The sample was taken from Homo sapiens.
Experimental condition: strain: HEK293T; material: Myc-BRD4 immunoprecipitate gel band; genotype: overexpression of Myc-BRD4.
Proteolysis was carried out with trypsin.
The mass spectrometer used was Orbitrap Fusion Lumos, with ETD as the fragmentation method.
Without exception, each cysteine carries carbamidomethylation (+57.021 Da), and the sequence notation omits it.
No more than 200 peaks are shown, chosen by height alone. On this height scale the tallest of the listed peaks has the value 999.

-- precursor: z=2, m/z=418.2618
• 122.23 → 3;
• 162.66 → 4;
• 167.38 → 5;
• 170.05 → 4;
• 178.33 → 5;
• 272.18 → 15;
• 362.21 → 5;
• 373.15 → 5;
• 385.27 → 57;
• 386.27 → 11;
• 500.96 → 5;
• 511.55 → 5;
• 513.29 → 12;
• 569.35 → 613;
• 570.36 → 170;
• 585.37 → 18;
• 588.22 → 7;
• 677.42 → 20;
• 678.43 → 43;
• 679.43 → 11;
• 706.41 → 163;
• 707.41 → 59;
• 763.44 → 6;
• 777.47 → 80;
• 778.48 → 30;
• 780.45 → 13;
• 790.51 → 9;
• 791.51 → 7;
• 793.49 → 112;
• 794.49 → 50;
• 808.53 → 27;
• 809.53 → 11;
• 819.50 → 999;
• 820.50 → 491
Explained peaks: y5 (585.37), z2 (272.18), z3 (385.27), z5 (569.35), z6 (706.41), c6 (678.43), z3+H (386.27), c6-H (677.42), z5 M+1 (570.36), c6 M+1 (679.43), z6 M+1 (707.41)
Peptide candidates:
1) IHSPIIR (99%)
Molecular formula: C38H66N12O9
Calculated mass: 834.5076 Da
Matched intensity: 38%
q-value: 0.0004
From protein: Bromodomain-containing protein 4 (BRD4, O60885)
Residues the ladder does not order: S3-P4